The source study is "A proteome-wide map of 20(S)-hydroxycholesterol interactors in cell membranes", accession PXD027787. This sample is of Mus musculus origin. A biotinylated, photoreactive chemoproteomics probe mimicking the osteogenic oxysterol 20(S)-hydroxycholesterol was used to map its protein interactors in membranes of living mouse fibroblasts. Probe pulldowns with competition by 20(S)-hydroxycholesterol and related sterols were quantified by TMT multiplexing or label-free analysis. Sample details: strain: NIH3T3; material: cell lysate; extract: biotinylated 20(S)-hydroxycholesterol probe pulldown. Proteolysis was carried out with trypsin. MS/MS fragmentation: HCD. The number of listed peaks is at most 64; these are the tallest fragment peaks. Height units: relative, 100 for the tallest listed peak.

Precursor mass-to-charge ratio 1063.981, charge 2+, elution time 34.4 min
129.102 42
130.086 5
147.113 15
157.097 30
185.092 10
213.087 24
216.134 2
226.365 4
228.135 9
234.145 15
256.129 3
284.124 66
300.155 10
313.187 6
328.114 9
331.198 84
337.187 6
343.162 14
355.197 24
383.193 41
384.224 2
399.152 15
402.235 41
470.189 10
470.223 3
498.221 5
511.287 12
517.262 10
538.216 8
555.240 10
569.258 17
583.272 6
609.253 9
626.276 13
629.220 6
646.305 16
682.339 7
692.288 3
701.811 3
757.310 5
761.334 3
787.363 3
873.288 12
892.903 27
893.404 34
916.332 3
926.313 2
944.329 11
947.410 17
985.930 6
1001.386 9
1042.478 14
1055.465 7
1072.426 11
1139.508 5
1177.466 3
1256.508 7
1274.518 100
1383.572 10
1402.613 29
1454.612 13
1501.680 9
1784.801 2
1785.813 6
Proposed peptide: [+43.0058]-IADPDAVKPDDWDEDAPSK
Confidence: 0.90
Molecular formula: C91H135N23O36
Calculated mass: 2125.9440 Da
Explained intensity: 77%
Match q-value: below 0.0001
Species: Mus musculus
Stretches of unproven order: P4-D5
Fragment matches: 129.102 a1, 130.086 y1-NH3, 147.113 y1, 157.097 b1, 185.092 int(PS), 213.087 int(DP), 216.134 y2-H2O, 228.135 b2, 234.145 y2, 256.129 int(APS), 284.124 int(ADP), 313.187 y3-H2O, 328.114 int(DPD), 331.198 y3, 343.162 b3, 383.193 int(PDAV), 384.224 y4-H2O, 399.152 int(ADPD), 402.235 y4, 511.287 int(PDAVK), 517.262 y5, 555.240 b5, 626.276 b6, 629.220 int(PDDWD), 646.305 y6, 701.811 y12(2+), 761.334 y7, 892.903 y16(2+), 893.404 y16(2+) isotope, 947.410 y8, 985.930 y18(2+), 1055.465 p-NH3(2+), 1177.466 y10, 1256.508 y11-H2O, 1274.518 y11, 1402.613 y12, 1501.680 y13, 1784.801 y16